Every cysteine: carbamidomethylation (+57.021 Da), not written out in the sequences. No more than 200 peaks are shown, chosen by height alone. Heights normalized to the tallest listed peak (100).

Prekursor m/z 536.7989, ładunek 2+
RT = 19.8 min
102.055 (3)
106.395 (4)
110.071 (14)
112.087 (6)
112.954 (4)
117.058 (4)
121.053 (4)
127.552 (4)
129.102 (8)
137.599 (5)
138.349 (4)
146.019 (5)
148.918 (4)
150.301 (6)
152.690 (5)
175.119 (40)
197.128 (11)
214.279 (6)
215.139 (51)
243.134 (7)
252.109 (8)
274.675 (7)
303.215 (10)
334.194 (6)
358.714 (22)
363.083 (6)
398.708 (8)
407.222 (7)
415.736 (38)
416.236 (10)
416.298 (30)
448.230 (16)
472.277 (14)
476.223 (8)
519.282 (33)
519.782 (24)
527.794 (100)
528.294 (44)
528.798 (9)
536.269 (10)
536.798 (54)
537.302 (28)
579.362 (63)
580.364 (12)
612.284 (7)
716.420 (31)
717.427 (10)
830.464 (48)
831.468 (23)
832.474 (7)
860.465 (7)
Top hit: EINHYLKR (0.99)
Error: +0.7 ppm
Matched intensity: 78%
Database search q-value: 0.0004
Protein: Uncharacterized protein (Fjoh_1743, A5FJ50)
Position in protein: 161-168
Matched peaks: 527.79: prec-H2O++, 579.36: y4, 536.80: prec++, 215.14: a2, 830.46: y6, 528.29: prec-H2O++ iso1, 175.12: y1, 415.74: y6++, 716.42: y5, 416.30: y3, 537.30: prec++ iso1, 831.47: y6 iso1, 358.71: y5++, 110.07: imm. H, 472.28: y7++, 580.36: y4 iso1, 416.24: y6++ iso1, 303.22: y2, 717.43: y5 iso1, 528.80: prec-H2O++ iso2, 252.11: internal-NH, 476.22: b4-H2O, 243.13: b2, 832.47: y6 iso2, 407.22: y6-NH3++, 112.09: imm. R-NH3, 102.06: a1

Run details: Species of origin: Flavobacterium johnsoniae UW101. Sample details: strain: UW101; extract: SDS-PAGE gel bands, trypsin digest. Protein cleavage by trypsin. Instrument | Orbitrap Fusion Lumos.